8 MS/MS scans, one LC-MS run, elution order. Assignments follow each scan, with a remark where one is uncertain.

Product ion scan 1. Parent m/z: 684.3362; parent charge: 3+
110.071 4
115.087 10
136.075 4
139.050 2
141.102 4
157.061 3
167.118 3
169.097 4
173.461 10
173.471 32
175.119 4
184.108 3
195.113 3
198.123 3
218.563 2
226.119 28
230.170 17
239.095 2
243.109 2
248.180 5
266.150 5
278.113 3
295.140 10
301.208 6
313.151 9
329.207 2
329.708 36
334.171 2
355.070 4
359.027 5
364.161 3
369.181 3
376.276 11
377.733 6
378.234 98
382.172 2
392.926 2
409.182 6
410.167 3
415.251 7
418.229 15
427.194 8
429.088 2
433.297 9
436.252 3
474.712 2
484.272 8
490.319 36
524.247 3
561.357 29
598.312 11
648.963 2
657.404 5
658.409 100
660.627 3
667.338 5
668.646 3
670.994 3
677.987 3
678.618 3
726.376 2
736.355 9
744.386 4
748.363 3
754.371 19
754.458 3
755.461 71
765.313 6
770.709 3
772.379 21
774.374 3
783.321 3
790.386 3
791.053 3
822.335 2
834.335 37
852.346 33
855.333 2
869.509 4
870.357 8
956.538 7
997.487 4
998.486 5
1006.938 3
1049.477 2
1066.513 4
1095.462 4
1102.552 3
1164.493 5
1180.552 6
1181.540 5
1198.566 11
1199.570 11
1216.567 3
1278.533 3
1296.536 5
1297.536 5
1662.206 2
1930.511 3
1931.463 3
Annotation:
376.276: y1
433.297: y2
490.319: y3
561.357: y4
658.409: y5
329.708: y5^2
755.461: y6
378.234: y6^2
869.509: y7
956.538: y8
301.208: b1
415.251: b2
783.321: b5
870.357: b6
1095.462: b8
1296.536: b10
726.376: y13-H2O^2
484.272: b3-H3PO4
598.312: b4-H3PO4
765.313: b5-H2O
772.379: b6-H3PO4
852.346: b6-H2O
997.487: b8-H3PO4
1164.493: b9-H2O
1198.566: b10-H3PO4
1278.533: b10-H2O
141.102: int. PA-CO
167.118: int. PP-CO
169.097: int. PA
195.113: int. PP
198.123: int. PQ-CO
226.119: int. PQ
266.150: int. PPA
295.140: int. SPQ-H2O
313.151: int. SPQ
427.194: int. PQSN
524.247: int. PQSNP
230.170: whole tag
998.486: b8-H3PO4 isotope
1199.570: b10-H3PO4 isotope
1297.536: b10 isotope
Proposed peptides:
1) [TMT6plex]-ANS[Phospho]NSSPQSNPPAGGK[TMT6plex] 0.90
Modifications: a TMT 6/10/11-plex tag on the N-terminus, phosphorylation on S3 and a TMT 6/10/11-plex tag on K16
Precursor mass error: -0.9 ppm
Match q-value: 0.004
From protein: Uncharacterized protein (CTHT_0006400, G0RYE4)

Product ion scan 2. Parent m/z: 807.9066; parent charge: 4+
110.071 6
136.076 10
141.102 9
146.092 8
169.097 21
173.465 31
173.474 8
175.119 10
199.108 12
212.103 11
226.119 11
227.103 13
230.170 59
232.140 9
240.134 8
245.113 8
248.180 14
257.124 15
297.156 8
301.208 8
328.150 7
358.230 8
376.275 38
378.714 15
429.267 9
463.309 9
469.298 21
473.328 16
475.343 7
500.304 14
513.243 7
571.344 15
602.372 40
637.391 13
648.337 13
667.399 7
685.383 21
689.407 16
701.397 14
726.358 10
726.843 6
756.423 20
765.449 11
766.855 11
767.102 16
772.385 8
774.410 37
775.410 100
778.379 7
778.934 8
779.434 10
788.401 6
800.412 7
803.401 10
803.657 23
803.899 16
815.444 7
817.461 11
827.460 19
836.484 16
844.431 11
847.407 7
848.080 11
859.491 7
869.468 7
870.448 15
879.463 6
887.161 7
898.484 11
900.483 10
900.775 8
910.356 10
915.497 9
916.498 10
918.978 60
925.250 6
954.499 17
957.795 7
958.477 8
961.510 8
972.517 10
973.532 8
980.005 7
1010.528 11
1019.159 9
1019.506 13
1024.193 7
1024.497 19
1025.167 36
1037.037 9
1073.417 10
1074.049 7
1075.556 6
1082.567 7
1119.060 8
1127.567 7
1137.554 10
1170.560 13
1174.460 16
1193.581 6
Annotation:
376.275: y1
602.372: y3
689.407: y4
915.497: y6
972.517: y7
1137.554: y16^2
957.795: y23^3
358.230: b1
429.267: b2
500.304: b3
571.344: b4
685.383: b5
756.423: b6
827.460: b7
1193.581: b10
898.484: y6-NH3
954.499: y7-H2O
803.401: p-H2O^4
803.657: p-NH3^4
257.124: int. AAN
136.076: imm. Y
230.170: whole tag
916.498: y6 isotope
Proposed peptides:
1) [TMT6plex]-QAAANAAQSEDNAK[TMT6plex]ENYGPESPEK[TMT6plex] plus a sodium ion in place of a proton (+21.982 Da), site not determined 0.90
From protein: Probable aspartate--tRNA ligase, cytoplasmic (CTHT_0014660, G0S1S7)

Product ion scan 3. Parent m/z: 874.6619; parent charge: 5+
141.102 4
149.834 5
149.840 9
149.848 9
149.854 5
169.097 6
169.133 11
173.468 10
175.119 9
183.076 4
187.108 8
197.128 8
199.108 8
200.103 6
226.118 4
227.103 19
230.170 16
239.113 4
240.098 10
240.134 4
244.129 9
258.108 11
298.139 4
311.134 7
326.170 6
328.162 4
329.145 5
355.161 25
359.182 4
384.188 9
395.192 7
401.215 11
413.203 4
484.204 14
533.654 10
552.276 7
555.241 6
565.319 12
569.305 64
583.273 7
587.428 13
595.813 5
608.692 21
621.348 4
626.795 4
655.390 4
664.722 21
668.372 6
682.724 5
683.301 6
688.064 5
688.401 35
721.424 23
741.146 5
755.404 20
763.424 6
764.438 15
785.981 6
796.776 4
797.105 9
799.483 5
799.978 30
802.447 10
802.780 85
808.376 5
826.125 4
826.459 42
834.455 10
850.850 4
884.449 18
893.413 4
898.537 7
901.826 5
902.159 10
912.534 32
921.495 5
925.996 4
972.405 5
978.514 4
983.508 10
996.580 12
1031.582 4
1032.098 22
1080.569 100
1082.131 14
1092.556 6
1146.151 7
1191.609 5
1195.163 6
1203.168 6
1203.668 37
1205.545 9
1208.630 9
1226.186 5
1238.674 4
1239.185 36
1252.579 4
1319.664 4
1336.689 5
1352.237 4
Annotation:
175.119: y1
401.215: y3
569.305: y5
668.372: y6
755.404: y7
884.449: y8
983.508: y9
1080.569: y10
1208.630: y11
1336.689: y12
587.428: b1
621.348: b7^2
799.978: b8^2
533.654: b8^3
912.534: b10^2
608.692: b10^3
996.580: b12^2
664.722: b12^3
1032.098: b13^2
688.401: b13^3
721.424: b14^3
1146.151: b15^2
764.438: b15^3
1203.668: b16^2
802.780: b16^3
1239.185: b17^2
826.459: b17^3
1352.237: b19^2
901.826: b19^3
384.188: y3-NH3
552.276: y5-NH3
1191.609: y11-NH3
595.813: y11-H2O^2
1319.664: y12-NH3
1195.163: b16-NH3^2
141.102: int. PA-CO
169.097: int. PA
169.133: int. PV-CO
187.108: int. SV
197.128: int. PV
199.108: int. PE-CO
200.103: int. AQ
226.118: int. PQ
227.103: int. PE
240.098: int. EQ-H2O
240.134: int. PAA
258.108: int. EQ
298.139: int. APE
311.134: int. QEA-H2O
326.170: int. PVE
328.162: int. AQQ
329.145: int. QEA
355.161: int. PEQ
395.192: int. PAPE
413.203: int. PVES
484.204: int. PEQE
555.241: int. PEQEA
583.273: int. PAAVED
683.301: int. PEQEAQ
230.170: whole tag
902.159: b19^3 isotope
Proposed peptides:
1) [TMT6plex]-K[TMT6plex]PEEANNK[TMT6plex]PQPAAVEDAPEQEAQQPVESVPAPER selected as M+2 0.95
Modifications: a TMT 6/10/11-plex tag on the N-terminus, a TMT 6/10/11-plex tag on K1 and a TMT 6/10/11-plex tag on K8
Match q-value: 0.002
From protein: Zinc-binding domain-containing protein (CTHT_0062850, G0SE85)

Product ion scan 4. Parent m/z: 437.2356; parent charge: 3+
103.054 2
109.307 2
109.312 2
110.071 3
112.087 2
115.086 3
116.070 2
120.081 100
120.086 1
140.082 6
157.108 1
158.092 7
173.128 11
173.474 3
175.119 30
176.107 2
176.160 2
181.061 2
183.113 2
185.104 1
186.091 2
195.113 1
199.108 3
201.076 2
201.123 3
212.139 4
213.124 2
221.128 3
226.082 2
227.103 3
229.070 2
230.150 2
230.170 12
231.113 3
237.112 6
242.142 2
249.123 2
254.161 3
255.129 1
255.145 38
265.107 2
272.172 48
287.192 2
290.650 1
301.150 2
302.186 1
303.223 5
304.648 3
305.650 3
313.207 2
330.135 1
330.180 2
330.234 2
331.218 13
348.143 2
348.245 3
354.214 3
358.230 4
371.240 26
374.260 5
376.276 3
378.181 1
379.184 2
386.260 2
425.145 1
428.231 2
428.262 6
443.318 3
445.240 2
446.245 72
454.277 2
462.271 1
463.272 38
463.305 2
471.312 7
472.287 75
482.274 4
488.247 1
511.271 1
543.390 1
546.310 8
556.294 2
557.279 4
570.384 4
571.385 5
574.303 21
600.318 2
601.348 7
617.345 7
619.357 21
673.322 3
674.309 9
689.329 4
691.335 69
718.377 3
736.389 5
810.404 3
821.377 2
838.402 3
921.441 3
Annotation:
175.119: y1
272.172: y2
371.240: y3
472.287: y4
619.357: y5
331.218: b1
446.245: b2
574.303: b3
689.329: b4
157.108: y1-H2O
158.092: y1-NH3
254.161: y2-H2O
255.145: y2-NH3
354.214: y3-NH3
454.277: y4-H2O
601.348: y5-H2O
428.231: b2-H2O
556.294: b3-H2O
557.279: b3-NH3
303.223: a1
546.310: a3
173.128: int. TV-CO
183.113: int. TV-H2O
201.123: int. TV
221.128: int. FT-CO
231.113: int. FT-H2O
249.123: int. FT
112.087: imm. R-NH3
120.081: imm. F
230.170: whole tag
Proposed peptides:
1) [TMT6plex]-TDQN[Deamidated]FTVPR selected as M+2 0.90
Modifications: a TMT 6/10/11-plex tag on the N-terminus and deamidation on N4
From protein: Phospholipid:diacylglycerol acyltransferase-like protein (CTHT_0048370, G0SAZ8)

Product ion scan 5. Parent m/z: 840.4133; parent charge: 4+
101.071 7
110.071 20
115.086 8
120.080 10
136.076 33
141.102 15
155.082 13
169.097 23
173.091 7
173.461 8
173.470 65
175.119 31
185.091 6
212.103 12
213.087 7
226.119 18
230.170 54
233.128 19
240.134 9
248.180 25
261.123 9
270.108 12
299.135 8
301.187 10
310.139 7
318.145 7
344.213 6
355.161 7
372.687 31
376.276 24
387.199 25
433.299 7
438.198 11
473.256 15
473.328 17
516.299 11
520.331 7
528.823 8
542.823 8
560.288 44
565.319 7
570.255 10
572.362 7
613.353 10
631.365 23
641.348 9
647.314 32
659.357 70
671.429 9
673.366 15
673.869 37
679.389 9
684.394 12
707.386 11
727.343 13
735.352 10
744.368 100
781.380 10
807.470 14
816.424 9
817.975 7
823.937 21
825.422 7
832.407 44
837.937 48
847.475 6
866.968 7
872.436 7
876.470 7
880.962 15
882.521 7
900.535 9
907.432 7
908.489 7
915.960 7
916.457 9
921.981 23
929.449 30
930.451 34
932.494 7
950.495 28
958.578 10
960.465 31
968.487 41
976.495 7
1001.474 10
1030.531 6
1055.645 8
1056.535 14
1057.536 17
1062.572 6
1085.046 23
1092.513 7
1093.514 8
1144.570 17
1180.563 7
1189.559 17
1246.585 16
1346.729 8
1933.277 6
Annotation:
175.119: y1
387.199: y3
647.314: y5
744.368: y6
372.687: y6^2
929.449: y8
1092.513: y9
1189.559: y10
1246.585: y11
344.213: b1
473.256: b2
560.288: b3
659.357: b4
968.487: b7
837.937: b13^2
921.981: b15^2
950.495: b16^2
1056.535: b18^2
1085.046: b19^2
727.343: y6-NH3
641.348: b4-H2O
631.365: a4
141.102: int. PA-CO
155.082: int. GP
169.097: int. PA
185.091: int. PD-CO
212.103: int. PN
213.087: int. PD
226.119: int. QP
233.128: int. PY-CO
261.123: int. PY
270.108: int. GPD
310.139: int. PPD
318.145: int. GPY
438.198: int. PAGPD
570.255: int. PPYPD
707.386: int. PNREPL
101.071: imm. Q
136.076: imm. Y
230.170: whole tag
930.451: y8 isotope
1093.514: y9 isotope
Proposed peptides:
1) [TMT6plex]-NESVPPDPNREPLPAGPDGPYGQPPYPDR selected as M+1 0.99
Modifications: a TMT 6/10/11-plex tag on the N-terminus
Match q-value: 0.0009
From protein: PH domain-containing protein (CTHT_0009680, G0S0E0)

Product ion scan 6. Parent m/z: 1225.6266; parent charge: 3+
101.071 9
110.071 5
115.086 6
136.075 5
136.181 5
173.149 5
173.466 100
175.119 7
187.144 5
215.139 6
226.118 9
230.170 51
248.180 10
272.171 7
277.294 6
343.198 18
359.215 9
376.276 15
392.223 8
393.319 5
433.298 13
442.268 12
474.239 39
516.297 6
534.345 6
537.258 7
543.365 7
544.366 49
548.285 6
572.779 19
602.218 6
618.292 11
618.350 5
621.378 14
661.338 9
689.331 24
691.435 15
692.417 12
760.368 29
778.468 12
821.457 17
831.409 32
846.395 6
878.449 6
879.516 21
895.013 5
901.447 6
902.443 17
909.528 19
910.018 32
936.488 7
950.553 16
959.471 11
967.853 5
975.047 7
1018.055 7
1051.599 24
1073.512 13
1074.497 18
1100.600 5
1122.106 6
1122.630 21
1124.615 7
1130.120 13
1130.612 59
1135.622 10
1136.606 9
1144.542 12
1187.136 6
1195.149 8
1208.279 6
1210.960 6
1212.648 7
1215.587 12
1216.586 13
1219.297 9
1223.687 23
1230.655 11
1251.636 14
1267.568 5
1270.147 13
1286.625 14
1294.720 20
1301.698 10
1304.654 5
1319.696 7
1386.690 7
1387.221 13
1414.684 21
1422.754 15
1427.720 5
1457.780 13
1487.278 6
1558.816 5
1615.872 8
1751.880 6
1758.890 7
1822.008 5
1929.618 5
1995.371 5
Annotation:
376.276: y1
433.298: y2
534.345: y3
621.378: y4
692.417: y5
821.457: y6
936.488: y7
1136.606: y9
1251.636: y10
910.018: y13^2
1018.055: y15^2
1130.612: y17^2
1195.149: y18^2
1230.655: y19^2
1301.698: y21^2
1387.221: y23^2
1422.754: y24^2
359.215: b1
474.239: b2
618.292: b4
689.331: b5
760.368: b6
831.409: b7
902.443: b8
959.471: b9
1073.512: b10
1144.542: b11
1215.587: b12
1286.625: b13
1212.648: b21^2
1270.147: b22^2
1319.696: b23^2
1427.720: b25^2
1122.106: y17-NH3^2
661.338: a5
101.071: imm. Q
230.170: whole tag
1216.586: b12 isotope
Proposed peptides:
1) [TMT6plex]-EDSGAAAAGNAAAQ[Deamidated]PQSEPLK[TMT6plex]DVTN[Deamidated]EASTGK[TMT6plex] 0.70
2) [TMT6plex]-EDSGAAAAGNAAAQPQ[Deamidated]SEPLK[TMT6plex]DVTN[Deamidated]EASTGK[TMT6plex] 0.25
From protein: RRM domain-containing protein (CTHT_0034440, G0S6C7)

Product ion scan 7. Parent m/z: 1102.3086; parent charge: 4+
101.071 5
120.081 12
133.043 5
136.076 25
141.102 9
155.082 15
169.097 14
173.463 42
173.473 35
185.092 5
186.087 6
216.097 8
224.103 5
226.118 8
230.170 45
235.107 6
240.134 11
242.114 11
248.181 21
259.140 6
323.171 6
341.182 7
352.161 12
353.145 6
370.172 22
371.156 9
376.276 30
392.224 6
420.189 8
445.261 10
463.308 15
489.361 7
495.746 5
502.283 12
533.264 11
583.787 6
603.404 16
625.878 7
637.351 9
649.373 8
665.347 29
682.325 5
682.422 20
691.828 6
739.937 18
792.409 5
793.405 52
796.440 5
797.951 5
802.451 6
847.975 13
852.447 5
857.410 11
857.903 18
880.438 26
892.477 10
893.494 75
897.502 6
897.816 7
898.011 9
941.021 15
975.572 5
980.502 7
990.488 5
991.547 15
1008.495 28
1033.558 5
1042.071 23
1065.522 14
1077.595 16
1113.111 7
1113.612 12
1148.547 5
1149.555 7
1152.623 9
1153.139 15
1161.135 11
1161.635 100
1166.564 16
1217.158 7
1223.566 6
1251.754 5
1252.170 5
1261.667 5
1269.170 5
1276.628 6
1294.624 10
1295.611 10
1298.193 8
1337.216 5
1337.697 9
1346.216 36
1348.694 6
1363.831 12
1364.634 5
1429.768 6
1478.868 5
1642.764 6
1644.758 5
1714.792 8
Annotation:
376.276: y1
463.308: y2
649.373: y4
796.440: y5
893.494: y6
625.878: y7^2
1363.831: y8
682.422: y8^2
1478.868: y9
739.937: y9^2
847.975: y11^2
897.502: y12^2
941.021: y13^2
991.547: y14^2
1042.071: y15^2
1077.595: y16^2
1113.111: y17^2
1161.635: y18^2
1269.170: y20^2
1346.216: y22^2
897.816: y22^3
445.261: b3
502.283: b4
665.347: b5
793.405: b6
880.438: b7
1008.495: b8
1065.522: b9
1166.564: b10
1294.624: b11
1714.792: b15
1033.558: y15-NH3^2
1152.623: y18-H2O^2
1217.158: y19-NH3^2
1337.216: y22-H2O^2
1337.697: y22-NH3^2
990.488: b8-H2O
1148.547: b10-H2O
1364.634: b12-NH3
637.351: a5
852.447: a7
980.502: a8
141.102: int. AP-CO
155.082: int. PG
169.097: int. AP
186.087: int. QG
216.097: int. QS
224.103: int. PGS-H2O
226.118: int. QP
235.107: int. SF
240.134: int. PAA
242.114: int. PGS
341.182: int. PAAT
370.172: int. PGSQ
420.189: int. AGYQ
101.071: imm. Q
120.081: imm. F
136.076: imm. Y
230.170: whole tag
898.011: y12^2 isotope
1113.612: y17^2 isotope
1149.555: b10-H2O isotope
Proposed peptides:
1) [TMT6plex]-SGAGYQSQGTQSFN[Deamidated]APGSQPAATTSVTDDLK[TMT6plex]PFGESK[TMT6plex] selected as M+1 0.85
Modifications: a TMT 6/10/11-plex tag on the N-terminus, deamidation on N14, a TMT 6/10/11-plex tag on K31 and a TMT 6/10/11-plex tag on K37
From protein: RNA polymerase II degradation factor 1 (CTHT_0035110, G0S6P4)

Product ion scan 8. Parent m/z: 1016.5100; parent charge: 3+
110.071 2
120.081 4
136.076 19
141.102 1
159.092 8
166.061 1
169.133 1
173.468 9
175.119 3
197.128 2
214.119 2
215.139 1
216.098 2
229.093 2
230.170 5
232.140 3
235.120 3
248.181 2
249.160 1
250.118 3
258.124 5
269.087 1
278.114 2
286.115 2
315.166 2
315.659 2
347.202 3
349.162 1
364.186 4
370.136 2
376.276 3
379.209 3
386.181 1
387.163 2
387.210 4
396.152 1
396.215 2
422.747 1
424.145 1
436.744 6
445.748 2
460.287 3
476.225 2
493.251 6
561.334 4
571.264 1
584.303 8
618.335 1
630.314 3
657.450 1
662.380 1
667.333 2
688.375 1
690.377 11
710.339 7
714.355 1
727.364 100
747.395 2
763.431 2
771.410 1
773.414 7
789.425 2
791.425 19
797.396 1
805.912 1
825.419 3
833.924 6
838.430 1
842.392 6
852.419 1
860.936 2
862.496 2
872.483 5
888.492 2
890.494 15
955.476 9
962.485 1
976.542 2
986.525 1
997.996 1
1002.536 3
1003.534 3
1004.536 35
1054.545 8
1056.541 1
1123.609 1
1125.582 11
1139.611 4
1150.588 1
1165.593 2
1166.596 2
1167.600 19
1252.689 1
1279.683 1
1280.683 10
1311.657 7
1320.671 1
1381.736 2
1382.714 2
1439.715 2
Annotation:
175.119: y1
232.140: y2
379.209: y3
493.251: y4
630.314: y5
315.659: y5^2
727.364: y6
364.186: y6^2
842.392: y7
955.476: y8
1054.545: y9
1125.582: y10
1311.657: y11
1382.714: y12
1439.715: y13
688.375: b4
789.425: b5
888.492: b6
1002.536: b7
1165.593: b8
476.225: y4-NH3
710.339: y6-NH3
771.410: b5-H2O
197.128: int. LT-H2O
214.119: int. VN
215.139: int. LT
216.098: int. TN
235.120: int. PH
250.118: int. NY-CO
258.124: int. AW
278.114: int. NY
315.166: int. TVN
349.162: int. PHN
386.181: int. GAWA
110.071: imm. H
120.081: imm. F
136.076: imm. Y
159.092: imm. W
230.170: whole tag
1003.534: b7 isotope
Proposed peptides:
1) [TMT6plex]-N[Deamidated]LTETVNYITNN[Deamidated]GAWAVLDPHNFGR 0.65
2) [TMT6plex]-N[Deamidated]LTETVNYITNNGAWAVLDPHNFGR selected as M+1 0.25
3) [TMT6plex]-N[Deamidated]LTETVNYITN[Deamidated]NGAWAVLDPHNFGR 0.05
From protein: cellulase (CTHT_0055880, G0SC45)

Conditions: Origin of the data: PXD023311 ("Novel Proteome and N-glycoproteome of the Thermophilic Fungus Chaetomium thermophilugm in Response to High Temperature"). Species sampled: Thermochaetoides thermophila. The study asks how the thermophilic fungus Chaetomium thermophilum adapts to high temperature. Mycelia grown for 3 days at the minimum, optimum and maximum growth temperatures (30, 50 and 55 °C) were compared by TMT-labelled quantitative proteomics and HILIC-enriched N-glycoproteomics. Sample details: strain: CGMCC 3.17990; material: mycelium; medium: CCM medium; time: 3 days growth; temperature: 30, 50 and 55 °C mixed in one TMT set; fraction: 2. The proteins were cleaved with trypsin. Spectra were recorded on Q Exactive Plus using HCD fragmentation.